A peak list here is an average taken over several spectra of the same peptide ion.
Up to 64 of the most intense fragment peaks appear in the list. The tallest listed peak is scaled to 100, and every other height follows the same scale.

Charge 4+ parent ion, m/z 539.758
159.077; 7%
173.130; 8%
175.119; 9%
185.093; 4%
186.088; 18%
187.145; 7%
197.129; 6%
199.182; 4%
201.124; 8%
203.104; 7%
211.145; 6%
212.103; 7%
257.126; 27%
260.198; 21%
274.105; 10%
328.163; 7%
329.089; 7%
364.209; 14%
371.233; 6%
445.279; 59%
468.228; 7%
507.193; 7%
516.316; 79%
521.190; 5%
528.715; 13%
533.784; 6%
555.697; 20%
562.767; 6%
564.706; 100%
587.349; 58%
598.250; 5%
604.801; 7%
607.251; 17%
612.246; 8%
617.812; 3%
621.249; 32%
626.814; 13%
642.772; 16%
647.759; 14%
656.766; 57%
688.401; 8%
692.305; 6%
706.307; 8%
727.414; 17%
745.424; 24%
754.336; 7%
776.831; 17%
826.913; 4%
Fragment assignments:
260.198: y2
445.279: y4
516.316: y5
587.349: y6
688.401: y7
745.424: y8
826.913: y17²⁺
274.105: b3
371.233: y3-NH3
727.414: y8-H2O
364.209: y8-H2O²⁺
257.126: int AGQ
328.163: int AAGQ
Shortlist:
  SGETEDATIADLAVGTAAGQIK, carrying a potassium ion in place of a proton (+37.956 Da) at an undetermined site (highly likely)
Organism: Escherichia coli

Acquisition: The sample derives from Escherichia coli. Frag. method: HCD.